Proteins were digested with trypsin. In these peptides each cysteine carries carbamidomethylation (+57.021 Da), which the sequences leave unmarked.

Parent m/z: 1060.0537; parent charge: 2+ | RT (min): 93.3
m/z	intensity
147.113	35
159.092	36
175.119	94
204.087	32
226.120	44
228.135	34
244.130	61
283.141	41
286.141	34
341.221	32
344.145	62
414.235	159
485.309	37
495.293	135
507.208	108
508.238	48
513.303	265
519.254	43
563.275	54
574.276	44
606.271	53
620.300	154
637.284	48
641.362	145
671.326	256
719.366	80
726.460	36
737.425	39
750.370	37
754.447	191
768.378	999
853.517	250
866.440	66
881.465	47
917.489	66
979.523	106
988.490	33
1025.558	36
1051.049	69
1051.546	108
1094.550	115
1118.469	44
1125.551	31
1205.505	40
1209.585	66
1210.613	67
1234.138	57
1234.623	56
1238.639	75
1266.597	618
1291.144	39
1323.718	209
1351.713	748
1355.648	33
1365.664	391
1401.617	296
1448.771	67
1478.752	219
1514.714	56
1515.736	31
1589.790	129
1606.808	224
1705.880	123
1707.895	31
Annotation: {"175.119": "y1", "228.135": "int. VQ", "244.130": "int. DK", "286.141": "b3", "341.221": "int. VQL", "344.145": "int. DDL", "414.235": "b4", "485.309": "a5", "495.293": "b5-H2O", "513.303": "b5", "519.254": "y4", "620.300": "y5", "641.362": "b6", "719.366": "y6", "737.425": "b7-NH3", "754.447": "b7", "853.517": "b8", "866.440": "y7", "917.489": "y16²⁺", "979.523": "y8", "1025.558": "b10", "1051.049": "prec-H2O²⁺", "1051.546": "prec-NH3²⁺", "1094.550": "y9", "1209.585": "y10", "1266.597": "y11", "1365.664": "y12", "1478.752": "y13", "1589.790": "y14-NH3", "1606.808": "y14", "1705.880": "y15"}
Plausible peptides: {"LGDKVQLVGDDLFVTNTER": 0.99}
PTMs: none; Chemical formula: C92H151N25O32; Theoretical neutral mass: 2118.0957 Da; Neutral mass: 2118.093 Da; Residues whose order the peaks leave open: L1-D3, N16-E18